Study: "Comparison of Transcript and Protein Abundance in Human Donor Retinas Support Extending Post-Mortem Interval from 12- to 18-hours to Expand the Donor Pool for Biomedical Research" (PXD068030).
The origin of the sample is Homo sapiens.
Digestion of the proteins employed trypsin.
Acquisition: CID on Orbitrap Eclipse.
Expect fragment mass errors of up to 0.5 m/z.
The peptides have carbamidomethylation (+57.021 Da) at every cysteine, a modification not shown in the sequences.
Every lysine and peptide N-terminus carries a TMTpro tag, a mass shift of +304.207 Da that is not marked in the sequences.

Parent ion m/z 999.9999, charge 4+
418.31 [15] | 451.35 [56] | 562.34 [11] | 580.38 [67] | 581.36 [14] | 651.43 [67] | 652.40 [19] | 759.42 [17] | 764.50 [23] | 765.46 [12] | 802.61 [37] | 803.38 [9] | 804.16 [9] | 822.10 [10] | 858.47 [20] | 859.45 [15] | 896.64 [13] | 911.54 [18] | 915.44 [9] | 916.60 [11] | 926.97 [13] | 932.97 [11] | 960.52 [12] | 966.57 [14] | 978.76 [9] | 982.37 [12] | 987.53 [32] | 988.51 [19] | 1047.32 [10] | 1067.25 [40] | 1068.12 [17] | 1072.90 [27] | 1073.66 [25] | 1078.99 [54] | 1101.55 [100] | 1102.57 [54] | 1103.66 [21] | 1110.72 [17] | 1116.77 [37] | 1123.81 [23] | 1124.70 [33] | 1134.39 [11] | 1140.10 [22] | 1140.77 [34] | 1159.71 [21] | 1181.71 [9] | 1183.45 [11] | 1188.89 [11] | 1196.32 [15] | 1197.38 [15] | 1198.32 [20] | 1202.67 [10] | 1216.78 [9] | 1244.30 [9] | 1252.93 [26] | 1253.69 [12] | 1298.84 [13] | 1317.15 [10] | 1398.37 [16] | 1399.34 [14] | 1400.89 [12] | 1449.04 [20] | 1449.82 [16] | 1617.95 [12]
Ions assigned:
- y1 +K, 451.35
- y2 +E, 580.38
- y3 +A, 651.43
- y4 +L, 764.50
- y5 +F, 911.54
- y7 +YQ, 1202.67
- y14++, 1047.32
- y22++, 1449.04
- b1 +L, 418.31
- b4 +PDE, 759.42
- b5 +V, 858.47
- b6 +E, 987.53
- b7 +N, 1101.55
- b12++, 802.61
- b14++ +GM, 896.64
- b19++, 1196.32
- b20++ +I, 1252.93
- b22++ +QY, 1398.37
- y2-H2O, 562.34
- b8-NH3, 1181.71
- y2 isotope, 581.36
- y3 isotope, 652.40
- y4 isotope, 765.46
- b6 isotope, 988.51
- b7 isotope, 1102.57
Rank 1: LPDEVENPGM[Oxidation]NSGMLEEDLIQYYQFLAEK
Probability correct: 75%
Lower-ranked matches: LPDEVENPGMNSGM[Oxidation]LEEDLIQYYQFLAEK - 25%
These differ only in where the modification sits.
Protein: Protein sel-1 homolog 1 (SEL1L, Q9UBV2)
Precursor neutral mass: 3995.970 Da